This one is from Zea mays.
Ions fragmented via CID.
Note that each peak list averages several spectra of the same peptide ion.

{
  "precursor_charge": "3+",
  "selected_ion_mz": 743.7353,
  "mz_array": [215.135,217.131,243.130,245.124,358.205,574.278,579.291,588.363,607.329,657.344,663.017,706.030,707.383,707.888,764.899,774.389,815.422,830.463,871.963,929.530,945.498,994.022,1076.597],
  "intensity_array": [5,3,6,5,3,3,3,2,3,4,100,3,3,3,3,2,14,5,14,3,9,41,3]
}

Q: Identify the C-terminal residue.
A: K, lysine.

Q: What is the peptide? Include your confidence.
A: LEPFITDTVHFVNQSILQK
Posterior probability: 0.99

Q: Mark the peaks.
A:
- 215.14: a2
- 217.13: PF-CO internal
- 243.13: b2
- 245.12: PF internal
- 358.21: PFI internal
- 574.28: PFITD internal
- 588.36: y5
- 607.33: y10++
- 663.02: y17+++
- 706.03: y18+++
- 707.38: y12++
- 707.89: y12++ isotope
- 764.90: y13++
- 815.42: y14++
- 830.46: y7
- 871.96: y15++
- 929.53: y8
- 945.50: y16++
- 994.02: y17++
- 1076.60: y9